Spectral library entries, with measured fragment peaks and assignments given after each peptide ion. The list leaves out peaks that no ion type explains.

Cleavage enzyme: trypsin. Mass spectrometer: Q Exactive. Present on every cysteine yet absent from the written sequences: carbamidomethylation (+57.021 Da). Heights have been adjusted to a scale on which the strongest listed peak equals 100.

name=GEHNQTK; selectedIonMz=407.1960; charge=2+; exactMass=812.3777
m/z intensité attribution
102.055 10 Imm-E
110.071 92 Imm-H
130.088 39 y1-NH3
147.113 42 y1
159.076 42 a2
187.071 16 b2
243.109 10 internal NQ
248.159 15 y2
252.109 23 internal HN
305.650 9 y5-NH3++
306.119 17 b3-H2O
314.164 100 y5++
324.130 22 b3
369.678 9 y6-H2O++
380.167 9 internal HNQ
438.173 10 b4
481.214 12 internal HNQT
490.263 42 y4
627.321 31 y5
Probability: 90%